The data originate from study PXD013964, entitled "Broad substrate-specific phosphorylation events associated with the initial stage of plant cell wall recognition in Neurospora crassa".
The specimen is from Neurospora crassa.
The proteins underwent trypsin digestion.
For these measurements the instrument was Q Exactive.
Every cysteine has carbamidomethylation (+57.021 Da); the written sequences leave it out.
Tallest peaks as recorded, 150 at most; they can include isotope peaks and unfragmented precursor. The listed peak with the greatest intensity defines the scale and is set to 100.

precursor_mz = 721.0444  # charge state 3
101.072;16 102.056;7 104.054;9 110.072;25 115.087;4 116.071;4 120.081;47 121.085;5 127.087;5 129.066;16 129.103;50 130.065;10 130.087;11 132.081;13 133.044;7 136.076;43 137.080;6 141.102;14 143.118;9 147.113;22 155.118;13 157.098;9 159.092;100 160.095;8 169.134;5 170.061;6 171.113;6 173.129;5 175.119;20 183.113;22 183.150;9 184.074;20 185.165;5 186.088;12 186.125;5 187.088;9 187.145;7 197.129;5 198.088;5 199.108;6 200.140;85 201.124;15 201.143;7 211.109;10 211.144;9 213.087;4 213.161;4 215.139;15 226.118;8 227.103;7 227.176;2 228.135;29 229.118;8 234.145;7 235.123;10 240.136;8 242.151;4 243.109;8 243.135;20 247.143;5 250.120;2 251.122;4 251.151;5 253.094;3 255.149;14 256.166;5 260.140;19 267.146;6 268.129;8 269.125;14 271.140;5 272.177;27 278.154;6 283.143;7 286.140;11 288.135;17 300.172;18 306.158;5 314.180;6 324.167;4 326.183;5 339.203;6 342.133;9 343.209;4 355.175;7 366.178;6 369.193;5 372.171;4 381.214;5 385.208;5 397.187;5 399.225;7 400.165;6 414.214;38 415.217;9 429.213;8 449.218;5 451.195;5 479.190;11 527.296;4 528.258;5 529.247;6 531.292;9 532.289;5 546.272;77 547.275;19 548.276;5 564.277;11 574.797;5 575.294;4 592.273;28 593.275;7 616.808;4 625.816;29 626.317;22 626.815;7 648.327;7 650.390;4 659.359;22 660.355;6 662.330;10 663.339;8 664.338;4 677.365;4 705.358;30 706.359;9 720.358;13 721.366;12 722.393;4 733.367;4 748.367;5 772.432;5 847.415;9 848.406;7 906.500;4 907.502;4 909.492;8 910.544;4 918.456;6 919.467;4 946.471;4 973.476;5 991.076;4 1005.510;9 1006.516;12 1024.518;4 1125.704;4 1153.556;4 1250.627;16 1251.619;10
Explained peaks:
| m/z | ion |
|---|---|
| 147.113 | y1 +K |
| 278.154 | y2 +M |
| 449.218 | y4 +GN |
| 546.272 | y5 +P |
| 659.359 | y6 +I |
| 772.432 | y7 +I |
| 909.492 | y8 +H |
| 1024.518 | y9 +D |
| 1250.627 | y11 +PE |
| 625.816 | y11^2 |
| 228.135 | b2 +NL |
| 414.214 | b3 +W |
| 527.296 | b4 +L |
| 129.103 | y1-18 |
| 130.087 | y1-17 |
| 529.247 | y5-17 |
| 1006.516 | y9-18 |
| 616.808 | y11-18^2 |
| 211.109 | b2-17 |
| 397.187 | b3-17 |
| 200.140 | a2 |
| 256.166 | internal-VGV |
| 268.129 | internal-EVG-18 |
| 269.125 | internal-PGN |
| 286.140 | internal-EVG |
| 342.133 | internal-PED |
| 366.178 | internal-DHI |
| 385.208 | internal-EVGV |
| 399.225 | internal-LEVG |
| 400.165 | internal-PGNM |
| 429.213 | internal-WLE |
| 479.190 | internal-PEDH |
| 592.273 | internal-PEDHI |
| 705.358 | internal-PEDHII |
| 102.056 | immonium E |
| 104.054 | immonium M |
| 110.072 | immonium H |
| 159.092 | immonium W |
| 160.095 | immonium W+i |
| 201.143 | a2+i |
| 415.217 | b3+i |
| 547.275 | y5+i |
| 548.276 | y5+2i |
| 593.275 | internal-PEDHI+i |
| 626.317 | y11^2+i |
| 626.815 | y11^2+2i |
| 706.359 | internal-PEDHII+i |
Peptide: NLWLEVGVPEDHIIPGNMK
Confidence: 99%
Mods: none; Theoretical neutral mass: 2160.1038 Da; Intensity explained: 49%; Bonds covered: 12 of 18; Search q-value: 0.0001; Source protein: Alanine--tRNA ligase (ALA1, Q7SHP9); Position in protein: 300-318; Protein's organism: Neurospora crassa; Neutral mass: 2160.111 Da; Stretches of unproven order: N1-L2, E5-V8, P9-E10, G16-N17